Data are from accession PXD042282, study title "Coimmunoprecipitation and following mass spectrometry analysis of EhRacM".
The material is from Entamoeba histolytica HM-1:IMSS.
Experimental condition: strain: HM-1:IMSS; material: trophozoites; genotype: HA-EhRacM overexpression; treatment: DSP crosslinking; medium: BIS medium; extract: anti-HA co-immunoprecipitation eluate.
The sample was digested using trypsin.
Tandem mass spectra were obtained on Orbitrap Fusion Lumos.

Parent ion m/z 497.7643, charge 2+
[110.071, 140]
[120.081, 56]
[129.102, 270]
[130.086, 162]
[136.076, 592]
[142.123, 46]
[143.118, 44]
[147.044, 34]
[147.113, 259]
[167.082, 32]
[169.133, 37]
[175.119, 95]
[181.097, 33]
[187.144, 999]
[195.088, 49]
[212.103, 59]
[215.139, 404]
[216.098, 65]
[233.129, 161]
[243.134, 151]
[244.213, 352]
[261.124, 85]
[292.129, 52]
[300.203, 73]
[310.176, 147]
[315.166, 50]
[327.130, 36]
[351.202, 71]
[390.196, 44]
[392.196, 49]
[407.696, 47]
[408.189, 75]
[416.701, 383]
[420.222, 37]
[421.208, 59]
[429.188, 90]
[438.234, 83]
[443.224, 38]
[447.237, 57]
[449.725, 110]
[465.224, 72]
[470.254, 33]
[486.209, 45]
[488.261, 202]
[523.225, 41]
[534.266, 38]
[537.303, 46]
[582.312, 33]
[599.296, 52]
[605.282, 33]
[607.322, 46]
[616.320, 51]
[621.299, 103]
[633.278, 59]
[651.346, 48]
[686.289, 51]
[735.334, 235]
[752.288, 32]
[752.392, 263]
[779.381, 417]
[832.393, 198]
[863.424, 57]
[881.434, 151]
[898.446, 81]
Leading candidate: IETNVQYK [confident, 99%]
Modified residues: none
Chemical formula: C44H71N11O15
Backbone bonds with an ion: 7 of 7
Protein match: Uncharacterized protein (EHI_008120, C4LYE6)
Protein's organism: Entamoeba histolytica
Observed mass: 993.514 Da
Ions assigned:
129.10  y1-18
130.09  y1-17
136.08  immonium Y
147.11  y1
215.14  a2
243.13  b2
310.18  y2
315.17  internal TNV
420.22  y3-18
421.21  y3-17
438.23  y3
443.22  internal TNVQ
537.30  y4
651.35  y5
752.39  y6
863.42  y7-18
881.43  y7
Another precursor seems to contribute: TIYQHGFK [z=2] - y3 351.20, y4 488.26, y5 616.32, y6 779.38